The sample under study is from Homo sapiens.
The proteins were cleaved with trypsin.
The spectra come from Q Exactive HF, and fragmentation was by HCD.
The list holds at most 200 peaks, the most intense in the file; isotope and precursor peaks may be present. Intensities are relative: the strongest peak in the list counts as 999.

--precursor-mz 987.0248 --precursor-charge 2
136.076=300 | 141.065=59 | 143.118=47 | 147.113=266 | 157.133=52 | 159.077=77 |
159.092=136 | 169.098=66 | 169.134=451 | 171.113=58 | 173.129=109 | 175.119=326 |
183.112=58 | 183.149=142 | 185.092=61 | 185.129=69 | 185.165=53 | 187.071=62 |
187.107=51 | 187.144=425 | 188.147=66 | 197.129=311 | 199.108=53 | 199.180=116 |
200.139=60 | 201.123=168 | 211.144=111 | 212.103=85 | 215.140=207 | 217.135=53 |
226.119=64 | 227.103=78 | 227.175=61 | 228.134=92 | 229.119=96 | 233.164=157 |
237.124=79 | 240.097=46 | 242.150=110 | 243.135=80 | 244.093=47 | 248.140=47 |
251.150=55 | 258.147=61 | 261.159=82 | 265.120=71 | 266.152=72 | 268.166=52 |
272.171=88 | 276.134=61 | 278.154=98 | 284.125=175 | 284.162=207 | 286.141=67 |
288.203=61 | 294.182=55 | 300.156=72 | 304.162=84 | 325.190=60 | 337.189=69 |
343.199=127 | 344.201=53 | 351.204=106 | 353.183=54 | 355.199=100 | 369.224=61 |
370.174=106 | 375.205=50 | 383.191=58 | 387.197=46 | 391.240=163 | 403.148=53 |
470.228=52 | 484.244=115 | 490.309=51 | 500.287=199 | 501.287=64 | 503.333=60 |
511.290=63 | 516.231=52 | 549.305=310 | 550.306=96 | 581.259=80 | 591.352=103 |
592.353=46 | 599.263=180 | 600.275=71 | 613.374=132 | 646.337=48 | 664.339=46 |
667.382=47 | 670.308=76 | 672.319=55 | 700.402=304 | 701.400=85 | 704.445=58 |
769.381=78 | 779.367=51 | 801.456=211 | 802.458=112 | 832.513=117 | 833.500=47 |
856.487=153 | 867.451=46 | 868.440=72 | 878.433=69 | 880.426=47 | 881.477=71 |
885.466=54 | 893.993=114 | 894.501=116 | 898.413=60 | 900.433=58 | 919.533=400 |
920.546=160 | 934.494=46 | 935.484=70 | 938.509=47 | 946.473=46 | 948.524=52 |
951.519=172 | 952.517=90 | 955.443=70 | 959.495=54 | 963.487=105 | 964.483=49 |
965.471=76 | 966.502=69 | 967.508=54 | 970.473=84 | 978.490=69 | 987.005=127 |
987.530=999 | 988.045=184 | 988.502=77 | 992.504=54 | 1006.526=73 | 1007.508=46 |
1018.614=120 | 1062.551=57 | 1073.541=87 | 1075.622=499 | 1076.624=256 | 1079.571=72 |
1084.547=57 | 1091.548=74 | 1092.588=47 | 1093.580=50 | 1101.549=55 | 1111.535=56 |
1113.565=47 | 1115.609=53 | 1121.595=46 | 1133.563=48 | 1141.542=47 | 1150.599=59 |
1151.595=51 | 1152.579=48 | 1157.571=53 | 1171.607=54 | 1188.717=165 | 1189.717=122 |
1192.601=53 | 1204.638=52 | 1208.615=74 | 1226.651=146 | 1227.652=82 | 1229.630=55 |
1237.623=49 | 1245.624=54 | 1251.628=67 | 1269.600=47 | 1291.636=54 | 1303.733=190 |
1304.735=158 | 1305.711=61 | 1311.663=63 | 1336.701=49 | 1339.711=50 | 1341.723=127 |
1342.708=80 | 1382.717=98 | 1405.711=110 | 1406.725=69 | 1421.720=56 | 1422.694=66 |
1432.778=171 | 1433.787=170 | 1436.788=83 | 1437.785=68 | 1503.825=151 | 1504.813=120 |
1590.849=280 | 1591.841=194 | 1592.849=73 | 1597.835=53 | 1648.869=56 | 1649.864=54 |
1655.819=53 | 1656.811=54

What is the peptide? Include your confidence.
* GEPVSAEDLGVSGALTVLMK [high, 99%]

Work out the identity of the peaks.
147.11: y1; 278.15: y2; 391.24: y3; 490.31: y4; 591.35: y5; 704.45: y6; 832.51: y8; 919.53: y9; 1018.61: y10; 1075.62: y11; 1188.72: y12; 1303.73: y13; 1432.78: y14; 1503.83: y15; 1590.85: y16; 893.99: y18^2+; 187.07: b2; 284.13: b3; 383.19: b4; 470.23: b5; 670.31: b7; 898.41: b9; 955.44: b10; 1141.54: b12; 1269.60: b14; 885.47: y18-NH3^2+; 159.08: a2; 355.20: a4; 242.15: internal GAL; 258.15: internal VSA; 266.15: internal PVS-H2O; 284.16: internal PVS; 286.14: internal DLG; 343.20: internal GALT; 344.20: internal VLM; 403.15: internal SAED; 484.24: internal PVSAE; 592.35: y5 iso1; 894.50: y18^2+ iso1; 1076.62: y11 iso1; 1189.72: y12 iso1; 1304.74: y13 iso1; 1433.79: y14 iso1; 1591.84: y16 iso1; 1592.85: y16 iso2

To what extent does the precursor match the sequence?
The theoretical value, m/z 987.0166, yields a relative error of +8.3 ppm.

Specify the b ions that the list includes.
b2, b3, b4, b5, b7, b9, b10, b12 and b14.

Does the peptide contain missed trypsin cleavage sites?
Count: 0.

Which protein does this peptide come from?
C-1-tetrahydrofolate synthase, cytoplasmic (MTHFD1, P11586), residues 597 to 616.